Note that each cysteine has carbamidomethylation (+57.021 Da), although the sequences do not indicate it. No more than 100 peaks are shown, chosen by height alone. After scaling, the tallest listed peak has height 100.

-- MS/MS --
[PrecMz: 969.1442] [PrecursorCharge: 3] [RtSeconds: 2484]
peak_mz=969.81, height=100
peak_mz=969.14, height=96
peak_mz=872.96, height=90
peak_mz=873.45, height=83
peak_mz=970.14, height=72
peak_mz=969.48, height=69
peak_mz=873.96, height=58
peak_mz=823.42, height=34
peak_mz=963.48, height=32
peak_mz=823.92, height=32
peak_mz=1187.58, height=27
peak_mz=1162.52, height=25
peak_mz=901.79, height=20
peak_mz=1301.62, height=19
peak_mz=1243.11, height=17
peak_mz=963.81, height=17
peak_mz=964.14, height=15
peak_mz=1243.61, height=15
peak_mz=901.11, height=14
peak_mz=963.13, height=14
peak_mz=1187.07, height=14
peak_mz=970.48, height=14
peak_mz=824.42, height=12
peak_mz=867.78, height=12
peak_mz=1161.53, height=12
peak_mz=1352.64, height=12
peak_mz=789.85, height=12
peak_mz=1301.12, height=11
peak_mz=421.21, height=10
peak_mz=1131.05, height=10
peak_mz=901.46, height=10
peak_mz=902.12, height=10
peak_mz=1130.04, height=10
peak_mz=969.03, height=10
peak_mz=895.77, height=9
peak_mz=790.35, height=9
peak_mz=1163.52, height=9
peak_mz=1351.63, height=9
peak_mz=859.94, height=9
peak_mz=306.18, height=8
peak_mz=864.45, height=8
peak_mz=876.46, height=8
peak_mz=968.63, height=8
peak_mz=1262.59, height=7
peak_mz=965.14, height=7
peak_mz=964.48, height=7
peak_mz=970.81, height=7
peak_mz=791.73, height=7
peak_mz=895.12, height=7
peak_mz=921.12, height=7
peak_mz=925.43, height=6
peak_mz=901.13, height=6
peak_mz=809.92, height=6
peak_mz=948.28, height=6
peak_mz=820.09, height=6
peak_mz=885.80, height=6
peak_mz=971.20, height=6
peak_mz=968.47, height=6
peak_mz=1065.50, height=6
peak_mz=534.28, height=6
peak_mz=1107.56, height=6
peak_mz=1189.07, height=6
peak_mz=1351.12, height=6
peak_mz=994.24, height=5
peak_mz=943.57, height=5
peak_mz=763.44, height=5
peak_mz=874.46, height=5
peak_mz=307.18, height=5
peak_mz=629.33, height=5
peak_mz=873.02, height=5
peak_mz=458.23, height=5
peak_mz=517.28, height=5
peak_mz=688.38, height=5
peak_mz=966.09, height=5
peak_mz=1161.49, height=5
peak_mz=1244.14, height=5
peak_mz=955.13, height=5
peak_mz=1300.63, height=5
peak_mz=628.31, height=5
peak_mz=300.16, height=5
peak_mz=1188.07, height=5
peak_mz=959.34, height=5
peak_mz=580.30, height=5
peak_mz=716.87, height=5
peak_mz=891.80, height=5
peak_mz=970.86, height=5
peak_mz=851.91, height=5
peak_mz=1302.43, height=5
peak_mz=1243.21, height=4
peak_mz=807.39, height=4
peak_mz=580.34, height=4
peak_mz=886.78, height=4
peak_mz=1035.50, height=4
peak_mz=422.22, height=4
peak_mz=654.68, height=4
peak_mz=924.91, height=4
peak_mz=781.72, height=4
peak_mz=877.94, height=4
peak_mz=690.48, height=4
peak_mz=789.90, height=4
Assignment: KPGKEFFPLDESGNVVPSDTNILDTW
Chance of being right: 90%
Chemical formula: C132H197N31O43
Monoisotopic mass: 2904.4182 Da
Protein's organism: Homo sapiens
Observed mass: 2904.411 Da
Assigned peaks:
306.18,y2 +TW
421.21,y3 +D
534.28,y4 +L
1161.53,y10
716.87,b13^2
823.42,b15^2 +NV
872.96,b16^2 +V
1130.04,b21^2
1187.07,b22^2 +I
1243.11,b23^2 +L
1301.12,b24^2 +D
867.78,b24^3
1351.63,b25^2 +T
901.46,b25^3
629.33,y5-H2O
963.48,precursor-H2O^3

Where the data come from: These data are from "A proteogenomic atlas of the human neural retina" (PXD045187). Derived from Homo sapiens. Conditions of this sample: material: neural retina; clinical group: healthy (no visual impairment). Digestion of the proteins employed chymotrypsin. Instrument | timsTOF Pro 2. MS2 resolution: low (0.5 m/z tolerance).